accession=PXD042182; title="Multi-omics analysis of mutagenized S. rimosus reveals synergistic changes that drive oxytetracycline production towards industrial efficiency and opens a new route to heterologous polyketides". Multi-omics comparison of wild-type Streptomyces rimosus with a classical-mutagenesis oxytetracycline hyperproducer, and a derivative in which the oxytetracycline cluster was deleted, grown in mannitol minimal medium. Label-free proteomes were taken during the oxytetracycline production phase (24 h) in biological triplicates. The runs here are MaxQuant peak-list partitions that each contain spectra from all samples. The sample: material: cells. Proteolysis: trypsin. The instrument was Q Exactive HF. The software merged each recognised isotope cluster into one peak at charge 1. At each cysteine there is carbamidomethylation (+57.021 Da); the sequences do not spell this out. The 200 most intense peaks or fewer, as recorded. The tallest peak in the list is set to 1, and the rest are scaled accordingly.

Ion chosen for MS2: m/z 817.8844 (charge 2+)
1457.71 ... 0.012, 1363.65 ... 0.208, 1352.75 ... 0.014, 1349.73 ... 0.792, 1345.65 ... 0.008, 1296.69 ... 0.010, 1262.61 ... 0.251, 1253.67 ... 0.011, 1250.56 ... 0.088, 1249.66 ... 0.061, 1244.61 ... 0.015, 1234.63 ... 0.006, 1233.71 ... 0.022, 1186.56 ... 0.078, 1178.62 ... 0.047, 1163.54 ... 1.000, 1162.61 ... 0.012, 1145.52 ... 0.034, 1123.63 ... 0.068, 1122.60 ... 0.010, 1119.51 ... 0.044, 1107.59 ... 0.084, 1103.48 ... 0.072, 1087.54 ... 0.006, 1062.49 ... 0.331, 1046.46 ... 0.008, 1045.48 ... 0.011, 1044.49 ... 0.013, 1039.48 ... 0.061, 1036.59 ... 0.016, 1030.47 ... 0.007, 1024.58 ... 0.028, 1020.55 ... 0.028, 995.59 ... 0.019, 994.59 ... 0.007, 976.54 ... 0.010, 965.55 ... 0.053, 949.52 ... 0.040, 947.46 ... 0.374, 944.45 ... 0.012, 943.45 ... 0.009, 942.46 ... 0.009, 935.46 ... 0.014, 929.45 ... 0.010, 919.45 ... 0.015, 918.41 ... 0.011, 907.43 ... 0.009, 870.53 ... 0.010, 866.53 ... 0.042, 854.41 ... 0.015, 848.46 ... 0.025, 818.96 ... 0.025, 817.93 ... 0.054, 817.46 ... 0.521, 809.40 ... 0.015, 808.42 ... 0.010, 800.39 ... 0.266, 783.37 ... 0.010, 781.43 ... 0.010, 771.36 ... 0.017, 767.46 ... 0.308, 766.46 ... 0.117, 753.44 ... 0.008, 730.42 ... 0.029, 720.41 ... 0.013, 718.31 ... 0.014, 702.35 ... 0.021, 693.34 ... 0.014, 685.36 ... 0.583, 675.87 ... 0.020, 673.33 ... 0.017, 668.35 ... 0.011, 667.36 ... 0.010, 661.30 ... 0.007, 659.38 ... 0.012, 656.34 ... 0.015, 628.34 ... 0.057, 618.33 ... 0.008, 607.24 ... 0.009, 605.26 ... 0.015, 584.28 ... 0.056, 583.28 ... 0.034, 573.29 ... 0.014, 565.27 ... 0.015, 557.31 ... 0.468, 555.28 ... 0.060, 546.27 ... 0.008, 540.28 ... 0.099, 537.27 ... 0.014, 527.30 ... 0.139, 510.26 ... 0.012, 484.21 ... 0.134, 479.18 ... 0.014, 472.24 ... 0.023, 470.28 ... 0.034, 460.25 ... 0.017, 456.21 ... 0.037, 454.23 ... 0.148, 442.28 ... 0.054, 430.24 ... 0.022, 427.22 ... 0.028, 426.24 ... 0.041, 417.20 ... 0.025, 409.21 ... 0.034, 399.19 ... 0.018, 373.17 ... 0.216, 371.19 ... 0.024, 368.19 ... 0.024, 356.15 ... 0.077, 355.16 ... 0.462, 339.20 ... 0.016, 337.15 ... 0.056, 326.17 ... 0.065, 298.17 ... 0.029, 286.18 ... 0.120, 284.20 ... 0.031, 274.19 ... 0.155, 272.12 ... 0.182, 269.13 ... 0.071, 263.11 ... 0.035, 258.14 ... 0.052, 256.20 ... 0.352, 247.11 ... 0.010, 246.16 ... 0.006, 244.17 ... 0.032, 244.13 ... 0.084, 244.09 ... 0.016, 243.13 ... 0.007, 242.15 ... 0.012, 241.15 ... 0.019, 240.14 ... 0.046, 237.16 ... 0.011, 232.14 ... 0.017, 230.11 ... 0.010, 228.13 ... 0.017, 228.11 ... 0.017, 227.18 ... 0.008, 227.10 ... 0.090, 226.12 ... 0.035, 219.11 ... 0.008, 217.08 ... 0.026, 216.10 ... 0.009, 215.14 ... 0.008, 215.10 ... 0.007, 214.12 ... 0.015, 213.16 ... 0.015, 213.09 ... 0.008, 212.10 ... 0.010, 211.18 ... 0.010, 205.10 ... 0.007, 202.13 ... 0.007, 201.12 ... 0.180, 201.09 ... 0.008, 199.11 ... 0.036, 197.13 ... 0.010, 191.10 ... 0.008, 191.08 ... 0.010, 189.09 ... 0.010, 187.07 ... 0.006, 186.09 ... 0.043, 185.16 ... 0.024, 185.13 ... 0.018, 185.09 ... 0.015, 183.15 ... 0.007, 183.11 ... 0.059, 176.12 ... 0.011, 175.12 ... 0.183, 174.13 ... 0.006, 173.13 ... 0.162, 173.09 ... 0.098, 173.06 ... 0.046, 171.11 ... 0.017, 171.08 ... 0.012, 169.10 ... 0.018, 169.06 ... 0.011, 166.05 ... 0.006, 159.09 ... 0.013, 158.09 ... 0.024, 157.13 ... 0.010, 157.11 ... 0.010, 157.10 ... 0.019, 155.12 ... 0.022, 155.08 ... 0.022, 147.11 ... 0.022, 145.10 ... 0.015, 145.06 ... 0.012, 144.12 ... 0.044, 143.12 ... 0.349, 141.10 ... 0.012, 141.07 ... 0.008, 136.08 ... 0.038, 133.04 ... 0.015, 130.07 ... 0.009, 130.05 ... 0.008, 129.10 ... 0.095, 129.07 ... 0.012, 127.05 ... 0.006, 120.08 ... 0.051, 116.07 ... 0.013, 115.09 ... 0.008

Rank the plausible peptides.
DGVTVTDFDGAPGEVR (99%)

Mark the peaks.
120.08 -> imm F; 129.07 -> int. GA; 129.10 -> int. GV-CO; 141.10 -> int. AP-CO; 145.06 -> a2; 155.08 -> int. PG; 157.10 -> int. GV; 157.11 -> y1-H2O; 158.09 -> y1-NH3; 169.06 -> int. GE-H2O; 169.10 -> int. AP; 173.06 -> b2; 173.13 -> int. VT-CO; 174.13 -> int. VT-CO 13C; 175.12 -> y1; 176.12 -> y1 13C; 183.11 -> int. VT-H2O; 187.07 -> int. GE; 189.09 -> int. TD-CO; 201.12 -> int. VT; 202.13 -> int. VT 13C; 217.08 -> int. TD; 226.12 -> int. GAP; 240.14 -> int. GVT-H2O; 244.09 -> int. DGA; 244.13 -> a3; 258.14 -> int. GVT; 272.12 -> b3; 274.19 -> y2; 355.16 -> b4-H2O; 373.17 -> b4; 417.20 -> int. TVTD; 454.23 -> b5-H2O; 460.25 -> y4; 472.24 -> b5; 479.18 -> int. TDFD; 540.28 -> y5-NH3; 555.28 -> b6-H2O; 557.31 -> y5; 573.29 -> b6; 628.34 -> y6; 667.36 -> y7-H2O; 673.33 -> y13-H2O++; 685.36 -> y7; 783.37 -> y8-NH3; 800.39 -> y8; 929.45 -> y9-H2O; 947.46 -> y9; 1062.49 -> y10; 1145.52 -> y11-H2O; 1163.54 -> y11; 1262.61 -> y12; 1345.65 -> y13-H2O; 1363.65 -> y13

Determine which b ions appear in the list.
b2, b3, b4, b5 and b6.

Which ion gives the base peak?
The ion observed at m/z 1163.54 is y11. It represents the last 11 residues (TDFDGAPGEVR), charge 1+.